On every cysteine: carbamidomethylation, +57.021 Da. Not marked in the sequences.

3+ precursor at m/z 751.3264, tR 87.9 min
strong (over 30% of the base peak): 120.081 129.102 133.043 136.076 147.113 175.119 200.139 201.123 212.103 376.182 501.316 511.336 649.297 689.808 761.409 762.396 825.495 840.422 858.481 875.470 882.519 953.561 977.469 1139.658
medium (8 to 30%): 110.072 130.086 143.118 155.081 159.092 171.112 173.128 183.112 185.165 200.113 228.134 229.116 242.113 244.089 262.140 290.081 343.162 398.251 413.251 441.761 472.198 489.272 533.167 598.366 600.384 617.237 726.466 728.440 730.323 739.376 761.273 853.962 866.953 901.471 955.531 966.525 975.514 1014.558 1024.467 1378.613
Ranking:
- DINECEIPGSCSQICINDK, probability 99%
PTMs: only the fixed ones; Molecular formula: C89H146N26O36S3; Error: +0.8 ppm; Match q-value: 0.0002; From protein: PH domain-containing protein (GEV33_004640, A0A8J6HR49); Location: 354-372; Measured neutral mass: 2250.957 Da; Order taken from the database: D1-I2, C5-E6, P8-C11, S12-I14
Explained peaks:
129.10: y1-18
130.09: y1-17
133.04: imm(C(cam))
147.11: y1
201.12: a2
229.12: b2
242.11: internal PGS
262.14: y2
343.16: b3
376.18: y3
472.20: b4
489.27: y4
533.17: internal NECE
617.24: internal PGSCSQ
649.30: y5
689.81: y12^2
761.27: b6
977.47: y8
1378.61: y12

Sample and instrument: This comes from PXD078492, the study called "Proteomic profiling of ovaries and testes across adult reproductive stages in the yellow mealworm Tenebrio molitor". Species of origin: Tenebrio molitor. Conditions of this sample: material: ovary; time: 1 days post-eclosion. enzyme=trypsin. Run on Q Exactive HF, fragmented with HCD.